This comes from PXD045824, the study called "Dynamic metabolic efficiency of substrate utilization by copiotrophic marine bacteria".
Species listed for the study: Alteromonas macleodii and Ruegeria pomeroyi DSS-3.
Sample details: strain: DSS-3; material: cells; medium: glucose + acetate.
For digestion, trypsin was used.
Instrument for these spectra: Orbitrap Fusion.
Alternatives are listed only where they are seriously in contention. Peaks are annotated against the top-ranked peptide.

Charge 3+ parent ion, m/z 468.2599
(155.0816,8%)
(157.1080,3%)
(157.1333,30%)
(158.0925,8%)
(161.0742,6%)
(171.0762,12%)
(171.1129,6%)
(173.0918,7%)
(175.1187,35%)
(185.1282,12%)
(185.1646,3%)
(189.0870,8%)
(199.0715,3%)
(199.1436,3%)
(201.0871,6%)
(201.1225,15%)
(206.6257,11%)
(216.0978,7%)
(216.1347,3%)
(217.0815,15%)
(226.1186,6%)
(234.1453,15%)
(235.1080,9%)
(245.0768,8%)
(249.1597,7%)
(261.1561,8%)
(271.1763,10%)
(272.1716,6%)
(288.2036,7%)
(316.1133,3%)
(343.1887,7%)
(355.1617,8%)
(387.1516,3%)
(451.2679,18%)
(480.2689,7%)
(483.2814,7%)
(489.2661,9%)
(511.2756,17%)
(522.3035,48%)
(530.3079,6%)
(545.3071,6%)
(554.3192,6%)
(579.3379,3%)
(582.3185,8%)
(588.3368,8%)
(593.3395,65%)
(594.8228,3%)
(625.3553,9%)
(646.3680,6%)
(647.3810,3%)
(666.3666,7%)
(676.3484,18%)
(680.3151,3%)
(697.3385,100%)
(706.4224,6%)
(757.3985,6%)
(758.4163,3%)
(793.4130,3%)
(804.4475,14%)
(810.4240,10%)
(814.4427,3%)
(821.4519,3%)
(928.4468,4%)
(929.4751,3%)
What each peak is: y1 = 175.1187, y2 = 288.2036, y3 = 451.2679, y4 = 522.3035, y5 = 593.3395, y6 = 706.4224, y7 = 821.4519, b2 = 343.1887, b4 = 511.2756, b5 = 582.3185, b6 = 697.3385, b7 = 810.4240, y1-H2O = 157.1080, y1-NH3 = 158.0925, y2-NH3 = 271.1763, b6-NH3 = 680.3151, a4 = 483.2814, a5 = 554.3192, internal-IA-CO = 157.1333, internal-IA = 185.1282, internal-AY = 235.1080, internal-PAAD = 355.1617
Proposed sequence: RWPAADIAAYLR (99%)
Modifications: none | Formula: C65H99N19O16 | Theoretical neutral mass: 1401.7517 Da | Share of listed intensity explained: 59% | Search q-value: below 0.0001 | Source protein: DNA gyrase subunit A (gyrA, Q5LRS4) | Residues: 428-439